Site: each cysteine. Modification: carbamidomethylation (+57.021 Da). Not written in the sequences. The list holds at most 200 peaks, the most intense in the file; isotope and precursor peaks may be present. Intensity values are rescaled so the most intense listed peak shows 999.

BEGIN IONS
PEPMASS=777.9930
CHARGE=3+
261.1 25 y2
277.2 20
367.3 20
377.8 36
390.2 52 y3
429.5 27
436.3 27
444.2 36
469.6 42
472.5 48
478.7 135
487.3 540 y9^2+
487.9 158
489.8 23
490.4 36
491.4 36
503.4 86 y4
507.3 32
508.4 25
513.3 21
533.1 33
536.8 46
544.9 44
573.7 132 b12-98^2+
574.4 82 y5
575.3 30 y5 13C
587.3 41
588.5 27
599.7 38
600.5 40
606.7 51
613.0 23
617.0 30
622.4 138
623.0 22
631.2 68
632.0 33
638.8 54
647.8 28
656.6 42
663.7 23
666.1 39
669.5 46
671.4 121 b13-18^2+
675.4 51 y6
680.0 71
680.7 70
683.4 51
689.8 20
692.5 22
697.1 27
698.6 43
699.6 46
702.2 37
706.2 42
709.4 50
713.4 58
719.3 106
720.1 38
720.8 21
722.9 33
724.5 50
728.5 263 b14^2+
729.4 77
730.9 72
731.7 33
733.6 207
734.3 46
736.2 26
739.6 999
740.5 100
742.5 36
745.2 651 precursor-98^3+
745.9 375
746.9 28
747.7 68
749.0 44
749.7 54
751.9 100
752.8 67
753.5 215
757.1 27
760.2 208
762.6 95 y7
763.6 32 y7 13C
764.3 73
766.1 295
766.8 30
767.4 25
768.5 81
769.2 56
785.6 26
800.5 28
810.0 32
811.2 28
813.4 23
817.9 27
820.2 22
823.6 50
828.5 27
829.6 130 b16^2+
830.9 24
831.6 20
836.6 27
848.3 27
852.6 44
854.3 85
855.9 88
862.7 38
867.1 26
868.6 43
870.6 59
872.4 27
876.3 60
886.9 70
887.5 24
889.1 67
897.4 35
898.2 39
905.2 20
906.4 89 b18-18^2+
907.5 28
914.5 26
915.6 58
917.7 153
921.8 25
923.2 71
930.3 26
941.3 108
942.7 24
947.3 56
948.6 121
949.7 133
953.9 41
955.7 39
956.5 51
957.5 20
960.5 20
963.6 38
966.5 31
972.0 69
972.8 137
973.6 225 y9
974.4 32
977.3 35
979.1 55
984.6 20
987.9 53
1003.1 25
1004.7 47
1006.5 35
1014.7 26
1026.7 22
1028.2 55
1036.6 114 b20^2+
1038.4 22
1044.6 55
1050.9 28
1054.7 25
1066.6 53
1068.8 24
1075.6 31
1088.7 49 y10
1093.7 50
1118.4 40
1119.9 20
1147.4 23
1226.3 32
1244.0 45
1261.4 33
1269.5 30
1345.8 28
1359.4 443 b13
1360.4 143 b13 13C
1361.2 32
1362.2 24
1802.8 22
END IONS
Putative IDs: {"LIS(+79.97)CSGGDDTSADPNSTALENK": "uncertain, 55%", "LISCS(+79.97)GGDDTSADPNSTALENK": "uncertain, 40%"}
Observed mass: 2330.957 Da

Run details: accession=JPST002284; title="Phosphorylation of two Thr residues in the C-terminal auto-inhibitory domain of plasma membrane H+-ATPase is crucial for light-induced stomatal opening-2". Sample from Arabidopsis thaliana. Conditions of this sample: material: guard cell protoplasts; extract: phosphopeptide enrichment (HAMMOC titania). The proteins underwent trypsin digestion. Instrument = LTQ Orbitrap. Low-resolution MS/MS; allow 0.5 m/z on fragment masses.